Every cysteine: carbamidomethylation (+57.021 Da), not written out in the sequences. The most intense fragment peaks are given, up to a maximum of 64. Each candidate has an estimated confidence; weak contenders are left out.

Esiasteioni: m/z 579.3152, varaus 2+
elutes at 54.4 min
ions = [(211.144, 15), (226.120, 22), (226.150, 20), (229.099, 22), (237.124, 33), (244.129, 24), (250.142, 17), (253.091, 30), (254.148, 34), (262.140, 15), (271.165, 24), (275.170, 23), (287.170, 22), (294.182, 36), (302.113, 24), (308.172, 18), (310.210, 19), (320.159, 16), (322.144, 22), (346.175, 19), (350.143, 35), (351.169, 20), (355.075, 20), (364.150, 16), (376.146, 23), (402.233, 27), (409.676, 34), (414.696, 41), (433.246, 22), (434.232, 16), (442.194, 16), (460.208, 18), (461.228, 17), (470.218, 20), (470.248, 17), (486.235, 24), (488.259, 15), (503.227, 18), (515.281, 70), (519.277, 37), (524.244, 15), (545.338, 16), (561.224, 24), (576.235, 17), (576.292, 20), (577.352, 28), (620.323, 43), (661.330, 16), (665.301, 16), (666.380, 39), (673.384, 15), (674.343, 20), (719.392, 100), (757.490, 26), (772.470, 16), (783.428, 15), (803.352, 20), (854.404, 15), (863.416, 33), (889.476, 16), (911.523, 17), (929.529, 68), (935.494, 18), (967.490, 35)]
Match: PMPLVTSGVEK
Probability: 0.75
Also possible: none in contention
Peaks accounted for: 229.099 [b2], 519.277 [y5], 620.323 [y6], 719.392 [y7], 911.523 [y9-H2O], 929.529 [y9]

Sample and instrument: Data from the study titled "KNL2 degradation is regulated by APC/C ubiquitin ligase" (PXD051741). The sample under study is from Arabidopsis thaliana. The sample: extract: IgG bead affinity purification, in-gel tryptic digest. For digestion, trypsin was used. Acquired on maXis.